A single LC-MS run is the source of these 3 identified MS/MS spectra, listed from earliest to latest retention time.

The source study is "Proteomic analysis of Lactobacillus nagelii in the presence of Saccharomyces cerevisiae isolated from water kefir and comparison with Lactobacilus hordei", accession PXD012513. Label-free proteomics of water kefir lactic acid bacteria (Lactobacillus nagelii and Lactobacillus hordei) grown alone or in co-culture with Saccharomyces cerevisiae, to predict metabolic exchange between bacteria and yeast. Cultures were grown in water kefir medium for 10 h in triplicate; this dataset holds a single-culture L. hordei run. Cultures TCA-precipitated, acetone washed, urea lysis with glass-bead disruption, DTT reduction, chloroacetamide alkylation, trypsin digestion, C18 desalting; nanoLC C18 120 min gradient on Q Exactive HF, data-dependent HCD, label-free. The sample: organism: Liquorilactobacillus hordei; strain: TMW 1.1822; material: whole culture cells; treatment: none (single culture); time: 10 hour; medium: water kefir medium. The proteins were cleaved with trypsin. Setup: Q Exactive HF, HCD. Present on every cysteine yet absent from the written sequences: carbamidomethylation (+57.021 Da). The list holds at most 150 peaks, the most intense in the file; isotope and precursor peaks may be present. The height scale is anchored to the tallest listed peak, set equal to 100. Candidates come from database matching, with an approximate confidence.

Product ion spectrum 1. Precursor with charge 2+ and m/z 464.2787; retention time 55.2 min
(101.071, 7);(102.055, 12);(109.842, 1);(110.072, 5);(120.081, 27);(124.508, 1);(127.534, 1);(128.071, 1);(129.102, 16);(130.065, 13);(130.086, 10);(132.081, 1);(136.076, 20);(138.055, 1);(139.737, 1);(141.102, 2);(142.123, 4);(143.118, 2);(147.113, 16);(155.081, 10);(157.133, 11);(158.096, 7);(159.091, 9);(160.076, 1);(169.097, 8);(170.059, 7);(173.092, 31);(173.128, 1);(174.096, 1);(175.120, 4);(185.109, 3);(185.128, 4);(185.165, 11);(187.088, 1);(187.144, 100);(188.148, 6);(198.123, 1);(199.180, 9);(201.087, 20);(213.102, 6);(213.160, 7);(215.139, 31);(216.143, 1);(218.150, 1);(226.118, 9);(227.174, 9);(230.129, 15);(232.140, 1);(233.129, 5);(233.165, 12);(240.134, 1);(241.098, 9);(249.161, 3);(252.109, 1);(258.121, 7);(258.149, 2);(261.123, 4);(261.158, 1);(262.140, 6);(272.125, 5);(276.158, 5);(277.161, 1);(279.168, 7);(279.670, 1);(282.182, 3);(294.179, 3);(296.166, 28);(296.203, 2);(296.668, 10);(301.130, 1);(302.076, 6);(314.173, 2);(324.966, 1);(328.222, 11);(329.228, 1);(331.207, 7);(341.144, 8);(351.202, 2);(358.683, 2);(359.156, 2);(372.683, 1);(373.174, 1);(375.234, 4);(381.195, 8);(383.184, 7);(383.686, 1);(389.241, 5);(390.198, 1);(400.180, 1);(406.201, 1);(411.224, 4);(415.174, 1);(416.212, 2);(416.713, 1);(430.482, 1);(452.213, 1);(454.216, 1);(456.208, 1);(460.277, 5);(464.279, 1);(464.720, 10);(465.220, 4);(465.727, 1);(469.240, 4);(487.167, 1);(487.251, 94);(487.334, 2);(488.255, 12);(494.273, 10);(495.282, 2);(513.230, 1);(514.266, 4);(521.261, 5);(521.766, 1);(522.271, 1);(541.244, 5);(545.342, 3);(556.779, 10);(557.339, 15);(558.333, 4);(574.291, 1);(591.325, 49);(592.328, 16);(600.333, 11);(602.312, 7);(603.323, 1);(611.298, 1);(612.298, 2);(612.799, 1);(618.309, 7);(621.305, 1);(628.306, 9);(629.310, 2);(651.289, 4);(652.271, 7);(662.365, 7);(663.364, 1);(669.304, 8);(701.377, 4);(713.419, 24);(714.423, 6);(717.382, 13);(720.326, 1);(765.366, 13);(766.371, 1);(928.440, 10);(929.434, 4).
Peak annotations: 147.11: y1 | 262.14: y2 | 390.20: y3 | 487.25: y4 | 600.33: y5 | 713.42: y6 | 215.14: b2 | 328.22: b3 | 129.10: y1-H2O | 130.09: y1-NH3 | 373.17: y3-NH3 | 469.24: y4-H2O | 187.14: a2 | 464.28: precursor^2+ | 341.14: PQD internal | 101.07: immonium Q | 188.15: a2 isotope | 216.14: b2 isotope | 329.23: b3 isotope | 488.26: y4 isotope | 714.42: y6 isotope
ID: TILIPQDK [99%]
Molecular formula: C42H74N10O13
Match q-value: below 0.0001
Precursor neutral mass: 926.543 Da

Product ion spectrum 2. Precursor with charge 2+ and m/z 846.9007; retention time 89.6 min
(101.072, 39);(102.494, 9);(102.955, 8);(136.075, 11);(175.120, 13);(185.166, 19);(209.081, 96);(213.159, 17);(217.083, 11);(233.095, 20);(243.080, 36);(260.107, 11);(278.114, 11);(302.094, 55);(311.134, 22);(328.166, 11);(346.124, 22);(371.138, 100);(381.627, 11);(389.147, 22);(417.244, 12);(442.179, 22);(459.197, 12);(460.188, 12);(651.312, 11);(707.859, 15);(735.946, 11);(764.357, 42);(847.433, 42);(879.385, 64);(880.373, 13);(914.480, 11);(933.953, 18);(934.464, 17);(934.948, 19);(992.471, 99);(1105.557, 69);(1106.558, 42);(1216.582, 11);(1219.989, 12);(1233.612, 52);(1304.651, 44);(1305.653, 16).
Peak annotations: 175.12: y1 | 417.24: y3 | 764.36: y6 | 879.39: y7 | 992.47: y8 | 1105.56: y9 | 1233.61: y10 | 1304.65: y11 | 389.15: b3 | 460.19: b4 | 1216.58: y10-NH3 | 707.86: y12-H2O^2+ | 243.08: b2-H2O | 371.14: b3-H2O | 442.18: b4-H2O | 233.10: a2 | 260.11: MQ internal | 101.07: immonium Q | 1106.56: y9 isotope | 1305.65: y11 isotope
ID: EMQAQLLDSMELER [99%]
Molecular formula: C69H117N19O26S2
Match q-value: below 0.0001
Source protein: Elongation factor 4 (lepA, A0A3S6QQD7)
Precursor neutral mass: 1691.787 Da

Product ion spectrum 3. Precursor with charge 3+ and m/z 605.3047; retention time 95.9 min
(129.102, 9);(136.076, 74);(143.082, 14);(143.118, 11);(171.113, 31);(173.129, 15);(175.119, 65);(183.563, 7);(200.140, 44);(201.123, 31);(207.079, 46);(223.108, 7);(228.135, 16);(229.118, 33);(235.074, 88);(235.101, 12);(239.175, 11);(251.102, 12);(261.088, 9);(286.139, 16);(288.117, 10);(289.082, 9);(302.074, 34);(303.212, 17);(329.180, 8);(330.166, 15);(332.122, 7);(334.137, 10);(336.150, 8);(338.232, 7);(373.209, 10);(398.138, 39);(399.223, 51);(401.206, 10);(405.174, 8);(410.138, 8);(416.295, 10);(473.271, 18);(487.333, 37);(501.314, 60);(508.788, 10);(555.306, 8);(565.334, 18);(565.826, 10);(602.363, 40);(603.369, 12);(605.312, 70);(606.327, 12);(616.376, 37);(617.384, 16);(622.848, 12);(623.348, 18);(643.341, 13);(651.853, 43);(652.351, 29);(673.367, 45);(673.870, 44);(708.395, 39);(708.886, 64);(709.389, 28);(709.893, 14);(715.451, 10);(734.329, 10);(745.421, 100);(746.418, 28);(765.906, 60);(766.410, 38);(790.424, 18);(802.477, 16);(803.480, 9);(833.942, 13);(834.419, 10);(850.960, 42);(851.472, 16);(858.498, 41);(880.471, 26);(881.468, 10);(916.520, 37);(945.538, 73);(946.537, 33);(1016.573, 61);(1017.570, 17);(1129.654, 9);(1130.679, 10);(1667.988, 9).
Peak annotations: 175.12: y1 | 303.21: y2 | 416.30: y3 | 487.33: y4 | 616.38: y5 | 745.42: y6 | 373.21: y6^2+ | 858.50: y7 | 945.54: y8 | 473.27: y8^2+ | 1016.57: y9 | 508.79: y9^2+ | 1129.65: y10 | 565.33: y10^2+ | 622.85: y11^2+ | 673.37: y12^2+ | 708.89: y13^2+ | 790.42: y14^2+ | 833.94: y15^2+ | 235.07: b2 | 398.14: b3 | 200.14: y3-NH3^2+ | 334.14: b3-CH4SO | 405.17: b4-CH4SO | 734.33: b7-CH4SO | 207.08: a2 | 173.13: SL-CO internal | 201.12: SL internal | 223.11: SY-CO internal | 229.12: DL internal | 251.10: SY internal | 288.12: ATD internal | 330.17: TDL internal | 401.21: ATDL internal | 136.08: immonium Y | 617.38: y5 isotope | 673.87: y12^2+ isotope | 709.39: y13^2+ isotope | 709.89: y13^2+ 2nd isotope | 746.42: y6 isotope | 946.54: y8 isotope | 1017.57: y9 isotope
ID: M[+15.9949]SYATDLASLEEAIKR [99%]
Molecular formula: C77H128N20O28S
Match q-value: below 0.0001
Source protein: Aminotransferase (BSQ49_04805, A0A3Q8C990)
Precursor neutral mass: 1812.892 Da